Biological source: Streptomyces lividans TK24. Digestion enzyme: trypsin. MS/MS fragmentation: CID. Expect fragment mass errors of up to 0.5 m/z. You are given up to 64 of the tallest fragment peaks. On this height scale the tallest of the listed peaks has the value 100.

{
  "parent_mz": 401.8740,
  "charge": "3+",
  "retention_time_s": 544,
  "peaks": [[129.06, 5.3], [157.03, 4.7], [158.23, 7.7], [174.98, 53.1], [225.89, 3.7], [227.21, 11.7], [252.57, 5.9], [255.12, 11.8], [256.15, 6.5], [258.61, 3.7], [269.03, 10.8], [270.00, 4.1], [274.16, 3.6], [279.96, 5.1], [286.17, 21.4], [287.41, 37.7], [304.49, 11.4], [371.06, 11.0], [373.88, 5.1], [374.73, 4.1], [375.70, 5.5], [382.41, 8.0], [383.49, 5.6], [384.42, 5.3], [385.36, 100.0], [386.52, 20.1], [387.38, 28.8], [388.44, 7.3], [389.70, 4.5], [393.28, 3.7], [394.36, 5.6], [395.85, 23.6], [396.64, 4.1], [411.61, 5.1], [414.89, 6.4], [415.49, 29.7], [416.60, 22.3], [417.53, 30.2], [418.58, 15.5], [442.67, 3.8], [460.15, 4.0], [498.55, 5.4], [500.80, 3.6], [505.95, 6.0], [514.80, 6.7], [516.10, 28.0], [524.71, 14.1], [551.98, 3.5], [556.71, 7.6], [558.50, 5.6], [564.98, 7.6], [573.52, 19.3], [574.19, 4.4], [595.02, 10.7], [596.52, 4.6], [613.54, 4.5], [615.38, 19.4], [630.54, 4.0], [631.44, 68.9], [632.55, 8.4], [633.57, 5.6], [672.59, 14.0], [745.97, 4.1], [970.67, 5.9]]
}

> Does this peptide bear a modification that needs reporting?
No, there is none to report.

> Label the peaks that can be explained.
ion	m/z
b6-18^2	385.36
b5	631.44
y1	174.98
y4^2	287.41
y3	417.53
b3	415.49
a3	387.38
b2	286.17
y4	573.52
y8^2	524.71
y2	304.49
b5 isotope	632.55
y1-17	158.23
b6^2	394.36
y7^2	460.15

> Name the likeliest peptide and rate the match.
{"REETDRLER": "99%"}

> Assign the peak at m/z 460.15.
The identity of the m/z 460.15 peak is y7^2: the last 7 residues (ETDRLER), charge 2+.